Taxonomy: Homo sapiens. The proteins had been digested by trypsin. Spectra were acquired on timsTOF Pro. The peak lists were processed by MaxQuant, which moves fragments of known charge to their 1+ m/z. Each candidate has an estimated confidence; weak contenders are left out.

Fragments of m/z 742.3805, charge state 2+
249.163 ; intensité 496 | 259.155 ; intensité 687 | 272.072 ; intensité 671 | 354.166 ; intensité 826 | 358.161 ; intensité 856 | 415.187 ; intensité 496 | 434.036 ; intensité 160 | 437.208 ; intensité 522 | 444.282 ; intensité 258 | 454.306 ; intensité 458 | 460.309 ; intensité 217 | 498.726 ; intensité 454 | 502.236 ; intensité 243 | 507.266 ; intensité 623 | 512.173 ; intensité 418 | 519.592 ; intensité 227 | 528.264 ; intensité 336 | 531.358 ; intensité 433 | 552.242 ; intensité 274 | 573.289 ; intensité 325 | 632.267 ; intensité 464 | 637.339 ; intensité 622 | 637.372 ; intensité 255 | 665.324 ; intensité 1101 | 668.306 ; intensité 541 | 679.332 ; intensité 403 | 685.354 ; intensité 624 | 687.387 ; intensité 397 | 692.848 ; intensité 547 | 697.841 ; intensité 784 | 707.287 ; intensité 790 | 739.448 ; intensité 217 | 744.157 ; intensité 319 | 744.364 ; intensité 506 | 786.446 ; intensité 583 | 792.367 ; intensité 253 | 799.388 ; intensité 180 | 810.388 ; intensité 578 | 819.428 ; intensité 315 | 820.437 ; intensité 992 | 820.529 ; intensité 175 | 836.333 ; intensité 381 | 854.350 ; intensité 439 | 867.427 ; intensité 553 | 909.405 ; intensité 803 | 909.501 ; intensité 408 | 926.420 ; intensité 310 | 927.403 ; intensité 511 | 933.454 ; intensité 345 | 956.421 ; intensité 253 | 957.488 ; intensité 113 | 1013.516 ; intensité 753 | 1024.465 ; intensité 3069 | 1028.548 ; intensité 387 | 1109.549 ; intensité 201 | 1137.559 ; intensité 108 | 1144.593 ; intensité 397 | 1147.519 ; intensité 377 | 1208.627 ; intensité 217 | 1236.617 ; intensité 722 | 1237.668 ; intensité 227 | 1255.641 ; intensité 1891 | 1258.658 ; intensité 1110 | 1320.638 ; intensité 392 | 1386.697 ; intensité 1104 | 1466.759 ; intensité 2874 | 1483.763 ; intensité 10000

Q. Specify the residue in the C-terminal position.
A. Lysine, written K.

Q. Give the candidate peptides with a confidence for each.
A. {"VQ[+0.9840]ELGHGC[+57.0215]AALVTK": 0.99}

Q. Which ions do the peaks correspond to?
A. b3+ = 358.16, y4+ = 460.31, y10++ = 507.27, b5+ = 528.26, y5+ = 531.36, b6+ = 665.32, y13++ = 692.85, y8+ = 819.43, y10+ = 1013.52, b10+ = 1024.47, b12+ = 1236.62, y12+ = 1255.64, b13-NH3+ = 1320.64, parent+ = 1483.76

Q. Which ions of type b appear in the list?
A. b3, b5, b6, b10 and b12.

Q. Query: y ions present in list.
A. y4, y5, y8, y10, y12 and y13.